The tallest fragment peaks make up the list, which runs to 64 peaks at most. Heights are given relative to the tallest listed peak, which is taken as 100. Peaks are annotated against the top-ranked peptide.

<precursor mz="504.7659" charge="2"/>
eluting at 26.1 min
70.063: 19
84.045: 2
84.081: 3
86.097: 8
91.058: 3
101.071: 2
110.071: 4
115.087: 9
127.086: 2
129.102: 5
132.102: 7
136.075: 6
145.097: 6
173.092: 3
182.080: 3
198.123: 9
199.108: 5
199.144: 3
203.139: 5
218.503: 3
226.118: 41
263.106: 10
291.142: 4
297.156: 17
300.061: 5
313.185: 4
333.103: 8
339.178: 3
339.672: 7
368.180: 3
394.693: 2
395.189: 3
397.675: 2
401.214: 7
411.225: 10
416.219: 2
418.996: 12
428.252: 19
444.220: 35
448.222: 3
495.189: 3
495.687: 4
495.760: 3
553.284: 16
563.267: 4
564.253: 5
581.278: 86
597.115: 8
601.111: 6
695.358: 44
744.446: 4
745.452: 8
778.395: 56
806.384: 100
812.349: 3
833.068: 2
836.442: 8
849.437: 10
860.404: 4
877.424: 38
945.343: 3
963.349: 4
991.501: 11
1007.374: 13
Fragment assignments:
- 132.10: y1
- 203.14: y2
- 428.25: y4
- 836.44: y7
- 173.09: b2
- 444.22: b4
- 581.28: b5
- 291.14: b5²⁺
- 339.67: b6²⁺
- 806.38: b7
- 877.42: b8
- 313.19: y3-H2O
- 411.23: y4-NH3
- 563.27: b5-H2O
- 564.25: b5-NH3
- 394.69: b7-H2O²⁺
- 395.19: b7-NH3²⁺
- 860.40: b8-NH3
- 145.10: a2
- 553.28: a5
- 778.40: a7
- 849.44: a8
- 495.76: precursor-H2O²⁺
- 198.12: internal PQ-CO
- 226.12: internal PQ
- 297.16: internal PQA
- 70.06: imm(P)
- 84.05: imm(Q-NH3)
- 86.10: imm(L/I)
- 101.07: imm(Q)
- 110.07: imm(H)
Top candidate: ATDRHPQAL (0.98)
Modifications: none | Formula: C42H69N15O14 | Cleavages seen: 6 of 8 | Protein's organism: Homo sapiens | Neutral mass: 1007.517 Da

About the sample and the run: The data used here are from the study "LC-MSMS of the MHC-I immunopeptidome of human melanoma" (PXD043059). The sample was taken from Homo sapiens. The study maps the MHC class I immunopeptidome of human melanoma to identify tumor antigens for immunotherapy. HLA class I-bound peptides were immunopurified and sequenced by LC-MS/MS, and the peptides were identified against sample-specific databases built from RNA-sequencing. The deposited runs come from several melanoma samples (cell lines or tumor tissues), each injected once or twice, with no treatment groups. Experimental condition: extract: MHC class I immunoprecipitated peptides. Data were acquired on peptides that had not been treated with a protease. Mass spectrometer: orbitrap.